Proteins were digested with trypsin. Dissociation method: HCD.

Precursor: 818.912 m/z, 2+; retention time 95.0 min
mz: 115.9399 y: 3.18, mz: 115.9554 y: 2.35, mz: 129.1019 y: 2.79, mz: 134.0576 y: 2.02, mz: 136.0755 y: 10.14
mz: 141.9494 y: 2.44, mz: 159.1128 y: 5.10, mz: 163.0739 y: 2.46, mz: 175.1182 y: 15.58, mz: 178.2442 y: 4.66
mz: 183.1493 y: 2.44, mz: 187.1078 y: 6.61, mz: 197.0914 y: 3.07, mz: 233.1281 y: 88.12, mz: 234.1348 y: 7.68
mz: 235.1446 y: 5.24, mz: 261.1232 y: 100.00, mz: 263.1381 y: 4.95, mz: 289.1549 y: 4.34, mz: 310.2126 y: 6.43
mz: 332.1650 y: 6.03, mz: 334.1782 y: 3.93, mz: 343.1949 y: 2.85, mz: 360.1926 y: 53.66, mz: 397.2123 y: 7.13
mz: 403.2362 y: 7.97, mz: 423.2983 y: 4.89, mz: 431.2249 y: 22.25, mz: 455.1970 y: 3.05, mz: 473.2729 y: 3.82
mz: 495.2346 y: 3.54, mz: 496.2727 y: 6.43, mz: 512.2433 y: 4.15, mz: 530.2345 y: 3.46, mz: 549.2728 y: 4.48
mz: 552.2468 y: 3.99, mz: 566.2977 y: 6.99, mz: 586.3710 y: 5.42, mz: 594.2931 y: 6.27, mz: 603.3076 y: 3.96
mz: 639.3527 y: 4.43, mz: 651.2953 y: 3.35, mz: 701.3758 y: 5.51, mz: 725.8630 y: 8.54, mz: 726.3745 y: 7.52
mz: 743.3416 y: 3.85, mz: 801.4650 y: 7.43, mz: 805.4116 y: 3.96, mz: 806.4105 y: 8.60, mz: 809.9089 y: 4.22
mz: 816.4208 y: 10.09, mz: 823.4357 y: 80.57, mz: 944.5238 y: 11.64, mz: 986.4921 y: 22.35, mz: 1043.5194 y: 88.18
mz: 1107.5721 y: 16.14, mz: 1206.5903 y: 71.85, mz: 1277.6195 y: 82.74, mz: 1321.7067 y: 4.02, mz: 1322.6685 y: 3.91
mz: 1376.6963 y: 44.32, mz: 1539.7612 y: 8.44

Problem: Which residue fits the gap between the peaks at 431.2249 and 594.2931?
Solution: Gap of 163.0682 observed, consistent with residue mass 163.0633 for tyrosine (Y).

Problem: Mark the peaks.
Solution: 261.1232 b2; 1043.5194 y9; 233.1281 a2; 1277.6195 y11; 823.4357 y7; 1206.5903 y10; 360.1926 b3; 1376.6963 y12; 986.4921 y8; 431.2249 b4; 175.1182 y1; 136.0755 Imm-Y; 806.4105 y7-17; 1539.7612 y13; 403.2362 a4; 726.3745 y6; 566.2977 a5; 594.2931 b5; 235.1446 int. YV-28; 263.1381 int. YV; 639.3527 y5; 809.9089 precursor-18^2; 805.4116 y7-18; 334.1782 int. YVA; 455.1970 int. AYGY

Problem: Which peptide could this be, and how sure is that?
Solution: PYVAYGYPSYSTIR
Est. probability: 0.90
Lower-ranked matches: n/a

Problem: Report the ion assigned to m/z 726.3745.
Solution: The signal at m/z 726.3745 is annotated y6: the last 6 residues (SYSTIR), charge 1+.

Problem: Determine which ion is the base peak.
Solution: Ion: b2. m/z: 261.1232. Corresponds to the first 2 residues (PY), charge 1+.